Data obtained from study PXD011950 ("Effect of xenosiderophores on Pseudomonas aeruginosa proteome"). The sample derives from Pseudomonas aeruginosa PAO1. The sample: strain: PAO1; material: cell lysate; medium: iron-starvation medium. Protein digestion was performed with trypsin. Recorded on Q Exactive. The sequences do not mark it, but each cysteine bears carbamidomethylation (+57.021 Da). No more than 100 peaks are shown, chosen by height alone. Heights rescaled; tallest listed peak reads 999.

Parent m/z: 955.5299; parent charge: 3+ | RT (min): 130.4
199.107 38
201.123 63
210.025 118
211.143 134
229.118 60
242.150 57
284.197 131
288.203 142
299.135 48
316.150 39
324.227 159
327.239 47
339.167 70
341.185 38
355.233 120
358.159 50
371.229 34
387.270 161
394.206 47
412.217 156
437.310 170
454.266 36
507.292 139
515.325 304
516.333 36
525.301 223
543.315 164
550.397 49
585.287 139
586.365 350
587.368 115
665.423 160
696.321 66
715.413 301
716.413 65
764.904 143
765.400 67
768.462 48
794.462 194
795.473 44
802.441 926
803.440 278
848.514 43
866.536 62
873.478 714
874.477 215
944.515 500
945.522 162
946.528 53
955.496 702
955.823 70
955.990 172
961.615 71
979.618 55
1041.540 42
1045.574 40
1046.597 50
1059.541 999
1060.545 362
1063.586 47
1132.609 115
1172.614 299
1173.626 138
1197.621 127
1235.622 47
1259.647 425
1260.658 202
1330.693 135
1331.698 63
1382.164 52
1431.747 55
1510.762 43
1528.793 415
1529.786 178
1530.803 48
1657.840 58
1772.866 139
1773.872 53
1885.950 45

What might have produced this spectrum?
1) GLLSTAPLLLLDEPTASLDAASEAQVLR [99%]

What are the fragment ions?
288.20 y2, 387.27 y3, 515.33 y4, 586.37 y5, 715.41 y6, 802.44 y7, 873.48 y8, 944.52 y9, 1059.54 y10, 1259.65 y12, 1330.69 y13, 1431.75 y14, 1528.79 y15, 764.90 y15^2, 1657.84 y16, 1772.87 y17, 1885.95 y18, 284.20 b3, 371.23 b4, 543.32 b6, 866.54 b9, 979.62 b10, 1041.54 y10-H2O, 454.27 b5-H2O, 525.30 b6-H2O, 961.62 b10-H2O, 199.11 int. PT, 201.12 int. LS, 211.14 int. PL, 229.12 int. LD, 316.15 int. SLD, 324.23 int. PLL, 358.16 int. LDE, 437.31 int. PLLL, 550.40 int. PLLLL, 585.29 int. PTASLD, 665.42 int. PLLLLD, 587.37 y5 iso1, 716.41 y6 iso1, 765.40 y15^2 iso1, 803.44 y7 iso1, 874.48 y8 iso1, 945.52 y9 iso1, 946.53 y9 iso2, 1060.55 y10 iso1, 1260.66 y12 iso1, 1331.70 y13 iso1, 1529.79 y15 iso1, 1773.87 y17 iso1